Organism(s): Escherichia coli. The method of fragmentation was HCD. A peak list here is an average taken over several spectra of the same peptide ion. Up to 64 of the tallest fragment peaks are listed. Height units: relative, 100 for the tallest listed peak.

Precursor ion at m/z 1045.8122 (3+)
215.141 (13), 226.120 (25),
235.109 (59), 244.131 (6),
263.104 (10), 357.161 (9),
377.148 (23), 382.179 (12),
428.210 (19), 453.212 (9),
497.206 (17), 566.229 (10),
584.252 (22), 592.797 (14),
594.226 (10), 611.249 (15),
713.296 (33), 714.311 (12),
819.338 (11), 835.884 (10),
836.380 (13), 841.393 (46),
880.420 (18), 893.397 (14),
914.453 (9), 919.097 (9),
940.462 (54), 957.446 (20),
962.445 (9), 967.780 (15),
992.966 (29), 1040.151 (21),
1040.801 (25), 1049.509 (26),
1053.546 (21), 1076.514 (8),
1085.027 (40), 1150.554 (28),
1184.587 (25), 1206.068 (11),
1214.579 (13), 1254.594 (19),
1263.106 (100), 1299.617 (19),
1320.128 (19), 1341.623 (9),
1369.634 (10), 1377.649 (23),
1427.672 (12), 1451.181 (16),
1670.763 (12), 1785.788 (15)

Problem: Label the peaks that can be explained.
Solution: y3 +YDR (453.212), y4 +M (584.252), y5 +E (713.296), y6 +K (841.393), y7 +V (940.462), y8 +I (1053.546), y9 +M (1184.587), y9²⁺ (592.797), y10 +D (1299.617), y11 +Q (1427.672), y13 +NE (1670.763), y13²⁺ (835.884), y14 +D (1785.788), y14²⁺ (893.397), y15²⁺ +K (957.446), y16²⁺ +A (992.966), y17²⁺ +L (1049.509), y18²⁺ +A (1085.027), y19²⁺ +M (1150.554), y20²⁺ +Q (1214.579), y21²⁺ +P (1263.106), y22²⁺ +N (1320.128), y23²⁺ +D (1377.649), y24²⁺ +F (1451.181), y24³⁺ (967.780), b2 +SF (235.109), b3 +F (382.179), b4 +D (497.206), b5 +N (611.249), y18-NH3²⁺ (1076.514), y20-NH3²⁺ (1206.068), y21-NH3²⁺ (1254.594), b5-NH3 (594.226), b7-NH3 (819.338), precursor-NH3³⁺ (1040.151), PQ internal (226.120), KD internal (244.131), FD internal (263.104), PQM internal (357.161), FDN internal (377.148), y5 M+1 (714.311), y13²⁺ M+1 (836.380)

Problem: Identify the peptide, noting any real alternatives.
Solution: SFFDNPQMALAKDNEQDMIVKEMYDR (prob. 99%)